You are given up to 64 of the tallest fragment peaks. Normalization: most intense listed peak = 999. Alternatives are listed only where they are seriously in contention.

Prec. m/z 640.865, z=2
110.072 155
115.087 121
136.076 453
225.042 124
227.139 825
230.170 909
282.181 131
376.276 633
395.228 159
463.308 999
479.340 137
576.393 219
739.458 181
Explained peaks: 376.28 is y1, 463.31 is y2, 576.39 is y3, 739.46 is y4, 227.14 is b2, 395.23 is b4-H2O, 136.08 is Imm-Y, 230.17 is tag ion
What it could be:
#1 (ac)-ALVSEYLSK(tmt) (near certain)
PTMs: acetylation on the N-terminus and a TMT 6/10/11-plex tag on K9; Chemical formula: C56[13C]4H98N11[15N]O18; Calculated monoisotopic mass: 1279.7227 Da; Share of listed intensity explained: 87%; Bond coverage: 5 of 8; Protein: Annexin (anxa2b, A8E5G1); Measured neutral mass: 1279.715 Da; Residues whose order the peaks leave open: A1-L2, V3-E5

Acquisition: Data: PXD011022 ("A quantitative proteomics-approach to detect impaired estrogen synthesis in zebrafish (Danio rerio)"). This one is from Danio rerio. Experimental condition: material: testis; time: 21 days exposure. The peptides come from proteins digested with trypsin. The data come from Q Exactive.